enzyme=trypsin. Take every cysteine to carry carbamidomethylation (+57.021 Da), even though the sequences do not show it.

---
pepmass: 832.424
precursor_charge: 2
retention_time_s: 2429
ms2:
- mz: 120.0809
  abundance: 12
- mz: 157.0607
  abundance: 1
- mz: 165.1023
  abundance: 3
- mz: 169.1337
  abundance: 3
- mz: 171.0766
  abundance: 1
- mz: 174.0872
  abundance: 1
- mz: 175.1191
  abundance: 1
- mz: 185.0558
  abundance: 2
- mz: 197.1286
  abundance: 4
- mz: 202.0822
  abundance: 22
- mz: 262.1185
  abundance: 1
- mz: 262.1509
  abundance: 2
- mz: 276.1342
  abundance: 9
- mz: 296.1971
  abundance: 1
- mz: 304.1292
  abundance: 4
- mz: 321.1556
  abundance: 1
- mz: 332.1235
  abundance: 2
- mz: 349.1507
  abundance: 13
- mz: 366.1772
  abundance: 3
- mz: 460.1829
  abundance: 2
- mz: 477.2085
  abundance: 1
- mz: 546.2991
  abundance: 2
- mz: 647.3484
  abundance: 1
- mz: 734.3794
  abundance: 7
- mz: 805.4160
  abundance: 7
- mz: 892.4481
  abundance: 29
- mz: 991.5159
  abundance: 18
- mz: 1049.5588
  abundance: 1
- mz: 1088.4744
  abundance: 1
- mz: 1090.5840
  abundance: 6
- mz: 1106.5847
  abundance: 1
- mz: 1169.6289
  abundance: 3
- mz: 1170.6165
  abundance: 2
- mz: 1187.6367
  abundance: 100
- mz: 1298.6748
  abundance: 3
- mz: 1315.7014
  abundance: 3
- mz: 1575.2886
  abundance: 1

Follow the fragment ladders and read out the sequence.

The precursor is at m/z 832.424, its charge is 2+, and its neutral mass is 1662.833 Da.

The y-ion series, read from the C-terminus, with a start of 19.018 (water plus a proton):
y1 175.1191: +156.1013 = R
y2 262.1509: +87.0318 = S
y? 546.2991: +284.1482 = possibly Q + R
y? 647.3484: +101.0493 = T
y? 734.3794: +87.0310 = S
y? 805.4160: +71.0366 = A
y? 892.4481: +87.0321 = S
y? 991.5159: +99.0678 = V
y? 1090.5840: +99.0681 = V
y? 1187.6367: +97.0527 = P
y? 1315.7014: +128.0647 = Q
Delta mass, final y ion to intact peptide (MH+): 348.14 = a gap, left open

b series, N-terminal end first, starting from the mass of a proton (1.007):
b2 202.0822: +201.0749 = possibly N + S
b3 349.1507: +147.0685 = F
b4 477.2085: +128.0578 = Q

So far the sequence reads (201.0749 Da)FQPVVSAST(284.1482 Da)SR, with masses in place of the unread parts.

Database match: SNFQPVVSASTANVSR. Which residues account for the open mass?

- SN: calculated 201.075, observed 201.0749
- ANV: calculated 284.148, observed 284.1482
Peptide mass: 1662.833 Da (calculated).

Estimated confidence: confident
Fragment ions:
y1: 175.1191
y2: 262.1509
y5: 546.2991
y6: 647.3484
y7: 734.3794
y8: 805.4160
y9: 892.4481
y10: 991.5159
y11: 1090.5840
y12: 1187.6367
y13: 1315.7014
b2: 202.0822
b3: 349.1507
b4: 477.2085
y12-H2O: 1169.6289
y12-NH3: 1170.6165
y13-NH3: 1298.6748
b2-NH3: 185.0558
b3-NH3: 332.1235
b4-NH3: 460.1829
a2: 174.0872
a3: 321.1556
internal PV-CO: 169.1337
internal PV: 197.1286
internal NF: 262.1185
internal FQ: 276.1342
internal PVV: 296.1971
imm. F: 120.0809